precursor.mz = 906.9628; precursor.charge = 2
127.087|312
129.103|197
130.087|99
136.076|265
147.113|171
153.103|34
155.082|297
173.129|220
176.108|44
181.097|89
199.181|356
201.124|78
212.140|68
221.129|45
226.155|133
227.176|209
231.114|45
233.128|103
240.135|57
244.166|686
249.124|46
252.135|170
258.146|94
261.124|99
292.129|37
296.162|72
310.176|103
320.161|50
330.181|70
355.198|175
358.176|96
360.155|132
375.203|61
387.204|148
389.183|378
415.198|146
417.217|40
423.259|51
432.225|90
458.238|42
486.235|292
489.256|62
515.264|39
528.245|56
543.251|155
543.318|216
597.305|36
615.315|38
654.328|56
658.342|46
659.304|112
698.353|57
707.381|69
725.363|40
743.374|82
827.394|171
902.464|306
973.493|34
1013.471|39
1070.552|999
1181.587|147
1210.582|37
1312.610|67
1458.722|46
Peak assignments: 147.113 y1 +K, 244.166 y2 +P, 543.318 y5 +GLE, 658.342 y6 +D, 902.464 y8 +PF, 973.493 y9 +A, 1070.552 y10 +P, 1458.722 y13 +PYQ, 201.124 b2 +SI, 258.146 b3 +G, 355.198 b4 +P, 615.315 b6 +PY, 743.374 b7 +Q, 129.103 y1-18, 130.087 y1-17, 226.155 y2-18, 1181.587 y11-17, 240.135 b3-18, 597.305 b6-18, 725.363 b7-18, 173.129 a2, 127.087 internal GP-28, 155.082 internal GP, 233.128 internal PY-28, 252.135 internal GPP, 261.124 internal PY, 292.129 internal YQ, 358.176 internal PPY, 360.155 internal PFD, 389.183 internal PYQ, 415.198 internal GPPY, 486.235 internal PPYQ, 528.245 internal PAPFD, 654.328 internal PPYQPA, 659.304 internal PFDGLE, 136.076 imm. Y
Candidates, best first:
1. SIGPPYQPAPFDGLEPK: very strong, 99%
Molecular formula: C85H125N19O25 | Theoretical neutral mass: 1811.9094 Da | Error: +0.9 ppm | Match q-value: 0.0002 | Taxon: Sordaria macrospora

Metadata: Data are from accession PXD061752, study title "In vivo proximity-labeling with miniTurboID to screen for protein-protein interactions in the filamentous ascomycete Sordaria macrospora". Taxon: Sordaria macrospora. Recorded for this sample: material: mycelium, biotin affinity-enriched proteins; medium: Biomalt maize medium. The peptides result from digestion with trypsin. Spectra were acquired on Q Exactive HF. The peak lists were processed by MaxQuant, which moves fragments of known charge to their 1+ m/z.